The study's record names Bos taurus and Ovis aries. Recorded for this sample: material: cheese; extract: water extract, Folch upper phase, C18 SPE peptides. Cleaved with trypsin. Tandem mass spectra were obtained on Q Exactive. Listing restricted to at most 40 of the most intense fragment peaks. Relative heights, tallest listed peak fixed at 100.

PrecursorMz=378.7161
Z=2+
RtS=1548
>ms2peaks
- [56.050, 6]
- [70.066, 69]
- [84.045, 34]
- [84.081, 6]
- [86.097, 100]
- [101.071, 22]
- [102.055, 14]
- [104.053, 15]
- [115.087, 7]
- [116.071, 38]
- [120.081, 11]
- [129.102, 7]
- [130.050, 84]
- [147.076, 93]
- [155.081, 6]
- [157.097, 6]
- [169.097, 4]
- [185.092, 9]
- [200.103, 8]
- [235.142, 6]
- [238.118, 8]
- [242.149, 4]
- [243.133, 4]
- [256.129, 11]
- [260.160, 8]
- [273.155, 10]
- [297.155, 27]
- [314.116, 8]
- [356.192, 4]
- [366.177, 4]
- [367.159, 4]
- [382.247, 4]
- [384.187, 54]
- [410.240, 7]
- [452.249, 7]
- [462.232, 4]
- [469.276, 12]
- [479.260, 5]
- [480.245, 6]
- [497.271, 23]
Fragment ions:
ion	m/z
imm P	70.066
imm Q-NH3	84.045
imm L/I	86.097
imm Q	101.071
y1-NH3	130.050
y1	147.076
a2	157.097
internal PA	169.097
b2	185.092
internal AQ	200.103
b3-H2O	238.118
y2-H2O	242.149
y2-NH3	243.133
b3	256.129
y2	260.160
internal PAQ	297.155
a4	356.192
b4-H2O	366.177
b4-NH3	367.159
b4	384.187
internal PAQI	410.240
a5	469.276
b5-H2O	479.260
b5-NH3	480.245
b5	497.271
Candidate: SPAQILQ (confident)
Elemental formula: C33H57N9O11
Explained intensity: 81%
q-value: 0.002
Measured neutral mass: 755.418 Da
Termini: one end was not made by the enzyme
Order not shown by the fragments: S1-P2